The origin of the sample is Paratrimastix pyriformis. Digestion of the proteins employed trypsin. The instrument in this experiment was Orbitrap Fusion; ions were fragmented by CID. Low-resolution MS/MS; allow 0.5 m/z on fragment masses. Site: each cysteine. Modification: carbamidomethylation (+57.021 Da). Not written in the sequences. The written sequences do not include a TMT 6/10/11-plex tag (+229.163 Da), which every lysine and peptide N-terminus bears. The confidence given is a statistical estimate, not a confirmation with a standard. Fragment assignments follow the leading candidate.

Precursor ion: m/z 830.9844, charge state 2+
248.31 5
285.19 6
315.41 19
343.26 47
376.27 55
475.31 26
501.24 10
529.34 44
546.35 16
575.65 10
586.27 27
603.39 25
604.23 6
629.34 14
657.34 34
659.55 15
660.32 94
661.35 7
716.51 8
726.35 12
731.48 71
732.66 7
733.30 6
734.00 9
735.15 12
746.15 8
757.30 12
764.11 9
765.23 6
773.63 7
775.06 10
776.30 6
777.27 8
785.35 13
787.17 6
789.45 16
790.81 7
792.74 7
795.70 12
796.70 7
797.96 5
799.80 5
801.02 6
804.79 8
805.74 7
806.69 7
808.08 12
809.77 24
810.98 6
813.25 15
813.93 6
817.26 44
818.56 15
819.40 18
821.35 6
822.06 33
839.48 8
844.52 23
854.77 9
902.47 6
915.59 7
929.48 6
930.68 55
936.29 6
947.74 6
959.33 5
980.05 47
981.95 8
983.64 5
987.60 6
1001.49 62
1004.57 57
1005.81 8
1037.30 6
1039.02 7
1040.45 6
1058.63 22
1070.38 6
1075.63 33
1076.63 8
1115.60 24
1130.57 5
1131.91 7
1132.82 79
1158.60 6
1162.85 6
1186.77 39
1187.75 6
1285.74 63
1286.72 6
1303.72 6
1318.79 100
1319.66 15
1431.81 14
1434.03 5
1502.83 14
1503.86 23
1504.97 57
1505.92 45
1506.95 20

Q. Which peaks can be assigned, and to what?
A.
| m/z | ion |
|---|---|
| 376.27 | y1 |
| 475.31 | y2 |
| 546.35 | y3 |
| 603.39 | y4 |
| 731.48 | y6 |
| 844.52 | y7 |
| 1004.57 | y8 |
| 1075.63 | y9 |
| 1132.82 | y10 |
| 1318.79 | y11 |
| 343.26 | b1 |
| 529.34 | b2 |
| 586.27 | b3 |
| 657.34 | b4 |
| 1001.49 | b7 |
| 1115.60 | b9 |
| 1186.77 | b10 |
| 1285.74 | b11 |
| 987.60 | y8-NH3 |
| 983.64 | b7-H2O |
| 501.24 | a2 |
| 629.34 | a4 |
| 789.45 | a5 |
| 902.47 | a6 |
| 1158.60 | a10 |
| 660.32 | y5 or y11(2+) |
| 1058.63 | b8 or y9-NH3 |
| 822.06 | p-H2O(2+) |
| 604.23 | y4 M+1 |
| 732.66 | y6 M+1 |
| 1076.63 | y9 M+1 |
| 1187.75 | b10 M+1 |
| 1286.72 | b11 M+1 |
| 1319.66 | y11 M+1 |

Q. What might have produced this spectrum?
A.
1. LWGACLAGGAVK (99%)

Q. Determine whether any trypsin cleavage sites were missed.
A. There are none.

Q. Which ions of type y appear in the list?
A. y1, y2, y3, y4, y6, y7, y8, y9, y10 and y11.

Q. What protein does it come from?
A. Uncharacterized protein (PAPYR_1757, A0ABQ8UWB6), residues 108 to 119.

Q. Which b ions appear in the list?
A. b1, b2, b3, b4, b7, b9, b10 and b11.